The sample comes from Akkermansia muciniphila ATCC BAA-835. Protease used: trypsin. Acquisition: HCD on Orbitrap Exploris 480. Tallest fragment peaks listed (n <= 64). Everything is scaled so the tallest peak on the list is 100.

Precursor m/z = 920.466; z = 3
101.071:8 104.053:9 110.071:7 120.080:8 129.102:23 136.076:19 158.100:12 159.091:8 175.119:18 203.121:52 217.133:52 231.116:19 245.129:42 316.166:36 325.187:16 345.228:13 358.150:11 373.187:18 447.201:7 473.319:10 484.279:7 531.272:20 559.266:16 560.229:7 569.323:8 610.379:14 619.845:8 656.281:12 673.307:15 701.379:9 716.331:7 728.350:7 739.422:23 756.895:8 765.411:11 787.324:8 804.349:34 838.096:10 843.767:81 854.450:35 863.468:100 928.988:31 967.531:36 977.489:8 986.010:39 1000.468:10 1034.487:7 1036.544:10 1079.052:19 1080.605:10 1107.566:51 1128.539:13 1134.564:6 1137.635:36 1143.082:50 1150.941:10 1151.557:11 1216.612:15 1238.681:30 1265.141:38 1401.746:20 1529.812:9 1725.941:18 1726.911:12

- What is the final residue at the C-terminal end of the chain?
  Arginine (R)

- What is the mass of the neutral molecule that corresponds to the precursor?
  2758.376 Da, i.e. (m/z − 1.00728) × 3.

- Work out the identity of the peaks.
  175.119  y1
345.228  y3
473.319  y4
610.379  y5
739.422  y6
854.450  y7
967.531  y8
1080.605  y9
1137.635  y10
569.323  y10++
1238.681  y11
619.845  y11++
1401.746  y12
701.379  y12++
1529.812  y13
765.411  y13++
1725.941  y15
863.468  y15++
928.988  y16++
986.010  y17++
1079.052  y18++
1107.566  y19++
1143.082  y20++
1216.612  y21++
1265.141  y22++
843.767  y22+++
231.116  b2
756.895  y13-NH3++
977.489  y17-NH3++
1134.564  y20-NH3++
203.121  a2
217.133  int(PF-CO)
245.129  int(PF)
316.166  int(PFA)
325.187  int(PVQ)
358.150  int(GWN)
373.187  int(PFAG)
559.266  int(PFAGW)
673.307  int(PFAGWN)
101.071  Imm-Q
104.053  Imm-M
110.071  Imm-H
120.080  Imm-F
136.076  Imm-Y
159.091  Imm-W

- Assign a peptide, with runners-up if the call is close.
  MVPFAGWNMPVQYTGILDEHKAVR
How sure: near certain